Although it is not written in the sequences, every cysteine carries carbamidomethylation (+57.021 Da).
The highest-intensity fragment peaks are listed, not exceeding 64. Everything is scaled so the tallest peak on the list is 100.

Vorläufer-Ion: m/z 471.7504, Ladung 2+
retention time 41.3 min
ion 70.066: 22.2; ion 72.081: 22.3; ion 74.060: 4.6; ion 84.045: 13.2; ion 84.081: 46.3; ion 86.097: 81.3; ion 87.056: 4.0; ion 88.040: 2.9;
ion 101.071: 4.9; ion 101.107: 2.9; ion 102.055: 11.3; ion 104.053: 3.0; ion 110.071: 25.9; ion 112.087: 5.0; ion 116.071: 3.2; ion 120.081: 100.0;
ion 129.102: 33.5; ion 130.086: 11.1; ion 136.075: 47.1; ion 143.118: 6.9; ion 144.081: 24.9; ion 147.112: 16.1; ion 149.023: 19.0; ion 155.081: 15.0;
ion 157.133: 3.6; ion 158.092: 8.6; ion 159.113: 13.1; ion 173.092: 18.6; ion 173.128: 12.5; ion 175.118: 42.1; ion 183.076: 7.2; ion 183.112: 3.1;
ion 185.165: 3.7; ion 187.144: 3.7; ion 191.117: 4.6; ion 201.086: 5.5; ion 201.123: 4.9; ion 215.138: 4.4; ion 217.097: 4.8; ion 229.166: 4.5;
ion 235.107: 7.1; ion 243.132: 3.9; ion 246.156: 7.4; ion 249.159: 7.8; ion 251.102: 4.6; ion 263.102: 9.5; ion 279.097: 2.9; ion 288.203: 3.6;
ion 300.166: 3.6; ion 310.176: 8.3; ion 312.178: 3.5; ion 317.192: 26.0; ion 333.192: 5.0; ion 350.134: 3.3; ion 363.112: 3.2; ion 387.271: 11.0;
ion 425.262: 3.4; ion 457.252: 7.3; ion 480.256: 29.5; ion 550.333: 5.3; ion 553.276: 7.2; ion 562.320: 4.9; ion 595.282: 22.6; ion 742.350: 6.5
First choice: KLEFDYK (40%); other (60%)
Annotated peaks: y1 (147.112), y2 (310.176), y1-18 (129.102), y1-17 (130.086), a1 (101.107), Imm-E-18 (84.045), Imm-K-17 (84.081), Imm-L/I (86.097), Imm-D (88.040), Imm-E (102.055), Imm-F (120.081), Imm-Y (136.075)
Another precursor seems to contribute: EAFDYAAR/2 at m/z 471.72, with y1 (175.118), b2 (201.086), y2 (246.156), y3 (317.192), y4 (480.256), y5 (595.282), y6 (742.350)

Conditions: The analysed material came from Schistosoma mansoni. Adult worms perfused from mice at 45 days, fixed in RNAlater, microdissected; sonicated, RapiGest denaturation, reduction/alkylation, trypsin digestion; nano-LC-MS/MS DDA on Q Exactive HF, Orbitrap Fusion (CID/HCD) or Q Exactive (geLC). Protease for the digest: trypsin.